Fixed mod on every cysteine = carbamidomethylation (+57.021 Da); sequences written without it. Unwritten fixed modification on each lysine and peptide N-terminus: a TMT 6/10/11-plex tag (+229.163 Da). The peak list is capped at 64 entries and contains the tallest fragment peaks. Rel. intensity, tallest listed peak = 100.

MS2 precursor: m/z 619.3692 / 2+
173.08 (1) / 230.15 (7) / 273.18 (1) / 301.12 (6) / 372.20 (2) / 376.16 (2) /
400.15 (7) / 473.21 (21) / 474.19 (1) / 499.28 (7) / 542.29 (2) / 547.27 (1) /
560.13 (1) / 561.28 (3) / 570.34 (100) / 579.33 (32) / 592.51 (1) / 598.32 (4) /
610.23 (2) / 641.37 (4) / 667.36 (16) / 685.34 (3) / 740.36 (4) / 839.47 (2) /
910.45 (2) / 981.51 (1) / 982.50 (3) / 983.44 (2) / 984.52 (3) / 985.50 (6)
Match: AVVVS[Phospho]PK [99%]
Mods: phosphorylation on S5; Molecular formula: C48[13C]8H99N10[15N]2O16P; Mass error: -0.8 ppm; Backbone bonds with an ion: 6 of 6; Neutral mass: 1236.724 Da; Residues whose order the peaks leave open: none
Assigned peaks:
- b1, 301.12
- a2, 372.20
- y1, 376.16
- b2, 400.15
- y2, 473.21
- y2 M+1, 474.19
- b3, 499.28
- y3-H3PO4, 542.29
- precursor-H3PO4^2, 570.34
- b4, 598.32
- y4-H3PO4, 641.37
- b5-H3PO4, 667.36
- y5-H3PO4, 740.36
- y6-H3PO4, 839.47

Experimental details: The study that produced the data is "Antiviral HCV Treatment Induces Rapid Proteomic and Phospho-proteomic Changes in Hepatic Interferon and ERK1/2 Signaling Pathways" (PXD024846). Sampled organism(s): Homo sapiens. Sample conditions: material: liver biopsy; clinical group: chronic hepatitis C virus infection; treatment: before and after direct-acting antiviral therapy mixed in TMT plex. Analysis was carried out on Orbitrap Fusion. Low-resolution MS/MS; allow 0.5 m/z on fragment masses.